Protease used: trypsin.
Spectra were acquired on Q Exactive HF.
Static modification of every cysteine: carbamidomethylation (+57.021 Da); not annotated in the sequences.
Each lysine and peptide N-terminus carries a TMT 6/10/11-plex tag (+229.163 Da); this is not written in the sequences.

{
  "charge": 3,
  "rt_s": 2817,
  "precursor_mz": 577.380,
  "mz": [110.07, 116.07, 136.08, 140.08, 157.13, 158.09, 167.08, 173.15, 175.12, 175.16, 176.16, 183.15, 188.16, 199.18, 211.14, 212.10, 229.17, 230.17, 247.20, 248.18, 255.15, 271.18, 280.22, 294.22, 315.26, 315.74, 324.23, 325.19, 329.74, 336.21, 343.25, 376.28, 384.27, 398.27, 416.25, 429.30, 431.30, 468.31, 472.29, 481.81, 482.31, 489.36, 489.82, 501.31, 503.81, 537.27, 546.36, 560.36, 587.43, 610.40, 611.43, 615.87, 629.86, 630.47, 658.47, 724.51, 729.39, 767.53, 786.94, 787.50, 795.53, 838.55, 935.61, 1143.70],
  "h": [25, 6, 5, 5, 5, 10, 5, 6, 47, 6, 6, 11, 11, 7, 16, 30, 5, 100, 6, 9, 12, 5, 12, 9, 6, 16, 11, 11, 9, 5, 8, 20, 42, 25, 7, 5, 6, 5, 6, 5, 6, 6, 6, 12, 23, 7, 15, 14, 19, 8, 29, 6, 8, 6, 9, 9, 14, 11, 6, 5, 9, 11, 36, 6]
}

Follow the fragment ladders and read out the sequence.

The precursor at m/z 577.380 with charge 3+ has a neutral mass of 1729.118 Da.

Start at 19.018 (water plus a proton) and follow the y series from the C-terminus:
y1 175.12: +156.10 = R
y ion 611.43: +436.31 = a gap (residues unknown)
y ion 724.51: +113.08 = L/I
y ion 838.55: +114.04 = N
y ion 935.61: +97.06 = P
y ion 1143.70: +208.09 = possibly A + H
Mass difference, last y ion to MH+: 586.43 = K(+229.16) with the terminal +229.16

b series (read from the N-terminus; start 1.007, a proton):
b1 587.43: +586.42 = K(+229.16) with the terminal +229.16
b2 658.47: +71.04 = A
b3 795.53: +137.06 = H

What the steps support is KAHPNL(436.31 Da)R; they leave the rest open. L = Leu or Ile.

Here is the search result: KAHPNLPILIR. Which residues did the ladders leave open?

PILI accounts for the 436.31 gap (calc. 436.305).
The peptide's calculated mass is 1729.113 Da.

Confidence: confident, 99%
Ion assignments: 110.07 is Imm-H; 158.09 is y1-NH3+; 175.12 is y1+; 183.15 is int LP-CO; 211.14 is int LP; 212.10 is int PN; 230.17 is whole tag; 271.18 is y2-NH3+; 294.22 is b1++; 324.23 is int LPI; 325.19 is int PNL; 329.74 is b2++; 398.27 is b3++; 503.81 is b5++; 560.36 is b6++; 587.43 is b1+; 611.43 is y5+; 630.47 is a2+; 658.47 is b2+; 724.51 is y6+; 767.53 is a3+; 795.53 is b3+; 838.55 is y7+; 935.61 is y8+; 1143.70 is y10+